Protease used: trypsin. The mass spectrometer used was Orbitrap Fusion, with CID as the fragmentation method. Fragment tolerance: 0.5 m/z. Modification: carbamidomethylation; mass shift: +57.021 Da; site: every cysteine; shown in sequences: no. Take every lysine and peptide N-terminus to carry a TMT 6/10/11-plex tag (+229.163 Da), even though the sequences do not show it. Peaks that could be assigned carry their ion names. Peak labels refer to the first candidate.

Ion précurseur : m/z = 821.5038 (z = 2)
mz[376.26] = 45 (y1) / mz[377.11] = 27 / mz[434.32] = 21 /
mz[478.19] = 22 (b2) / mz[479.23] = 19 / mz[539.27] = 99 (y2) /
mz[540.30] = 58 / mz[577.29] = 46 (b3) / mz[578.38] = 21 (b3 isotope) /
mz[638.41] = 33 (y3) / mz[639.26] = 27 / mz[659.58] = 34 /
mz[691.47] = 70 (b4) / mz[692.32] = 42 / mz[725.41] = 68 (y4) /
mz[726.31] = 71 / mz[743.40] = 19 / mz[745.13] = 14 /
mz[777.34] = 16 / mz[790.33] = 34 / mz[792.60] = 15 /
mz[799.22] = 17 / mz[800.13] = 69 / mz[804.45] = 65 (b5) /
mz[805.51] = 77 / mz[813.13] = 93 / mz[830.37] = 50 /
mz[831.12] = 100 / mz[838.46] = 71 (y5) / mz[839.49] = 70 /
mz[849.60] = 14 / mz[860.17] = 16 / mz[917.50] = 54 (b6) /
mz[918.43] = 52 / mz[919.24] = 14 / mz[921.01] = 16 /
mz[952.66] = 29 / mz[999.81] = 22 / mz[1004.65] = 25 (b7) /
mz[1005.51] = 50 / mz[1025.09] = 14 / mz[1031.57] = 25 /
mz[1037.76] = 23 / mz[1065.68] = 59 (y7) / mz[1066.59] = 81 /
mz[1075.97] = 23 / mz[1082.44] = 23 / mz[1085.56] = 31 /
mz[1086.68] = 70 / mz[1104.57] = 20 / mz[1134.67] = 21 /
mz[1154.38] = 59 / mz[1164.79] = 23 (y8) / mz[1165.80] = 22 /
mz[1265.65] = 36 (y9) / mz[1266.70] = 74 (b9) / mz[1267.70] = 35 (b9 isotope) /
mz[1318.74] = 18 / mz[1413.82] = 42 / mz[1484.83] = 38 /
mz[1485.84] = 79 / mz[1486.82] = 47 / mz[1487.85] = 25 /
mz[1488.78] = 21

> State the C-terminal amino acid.
Lysine, i.e. K.

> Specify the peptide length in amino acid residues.
10 residues in total.

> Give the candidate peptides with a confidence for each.
FTVNIISVYK
Confidence in the match: 99%

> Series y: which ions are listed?
y1, y2, y3, y4, y5, y7, y8 and y9.